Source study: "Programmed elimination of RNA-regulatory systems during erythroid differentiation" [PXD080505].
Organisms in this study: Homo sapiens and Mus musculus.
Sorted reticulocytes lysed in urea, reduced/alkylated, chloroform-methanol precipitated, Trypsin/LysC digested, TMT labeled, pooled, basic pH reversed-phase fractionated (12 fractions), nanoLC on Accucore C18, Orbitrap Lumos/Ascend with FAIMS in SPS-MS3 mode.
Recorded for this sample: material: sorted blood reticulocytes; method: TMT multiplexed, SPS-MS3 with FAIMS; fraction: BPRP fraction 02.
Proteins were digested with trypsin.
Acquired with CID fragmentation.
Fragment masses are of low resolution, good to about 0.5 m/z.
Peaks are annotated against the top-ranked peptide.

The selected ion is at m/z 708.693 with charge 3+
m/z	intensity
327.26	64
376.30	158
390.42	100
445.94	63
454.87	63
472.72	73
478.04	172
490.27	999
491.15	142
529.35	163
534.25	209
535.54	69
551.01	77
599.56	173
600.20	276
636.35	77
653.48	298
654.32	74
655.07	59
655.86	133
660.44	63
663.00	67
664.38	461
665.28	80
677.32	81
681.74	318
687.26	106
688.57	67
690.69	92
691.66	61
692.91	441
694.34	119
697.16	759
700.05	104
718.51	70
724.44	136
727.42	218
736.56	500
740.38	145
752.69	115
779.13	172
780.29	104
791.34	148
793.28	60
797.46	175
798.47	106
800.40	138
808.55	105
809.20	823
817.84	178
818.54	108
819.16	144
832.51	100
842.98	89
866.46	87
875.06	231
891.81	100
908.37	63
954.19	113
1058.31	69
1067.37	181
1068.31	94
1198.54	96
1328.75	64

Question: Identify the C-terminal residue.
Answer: K, that is, lysine.

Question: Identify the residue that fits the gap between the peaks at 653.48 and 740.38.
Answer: The two peaks differ by 86.90; this matches serine (S), residue mass 87.03.

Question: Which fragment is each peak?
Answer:
- 376.30: y1
- 490.27: y2
- 653.48: y3
- 327.26: y3++
- 740.38: y4
- 797.46: y5
- 529.35: y7++
- 791.34: b7
- 478.04: b8++
- 1067.37: b9
- 1198.54: b10
- 600.20: b10++
- 664.38: b11++
- 692.91: b12++
- 736.56: b13++
- 817.84: b14++
- 875.06: b15++
- 636.35: y3-NH3
- 908.37: y6-H2O
- 727.42: b13-H2O++
- 534.25: b5 or b9++
- 491.15: y2 isotope
- 654.32: y3 isotope
- 798.47: y5 isotope
- 1068.31: b9 isotope

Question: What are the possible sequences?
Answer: HPVSLEQYLMEGSYNK[TMT6plex]
ID confidence: 99%

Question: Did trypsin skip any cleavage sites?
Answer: The peptide contains none.

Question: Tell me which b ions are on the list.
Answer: b7, b8, b9, b10, b11, b12, b13, b14 and b15.

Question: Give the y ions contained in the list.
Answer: y1, y2, y3, y4, y5 and y7.

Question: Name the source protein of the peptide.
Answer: 26S proteasome non-ATPase regulatory subunit 8 (PSMD8, P48556, Homo sapiens), residues 228 to 243; it is shared, with other genes numbering 1.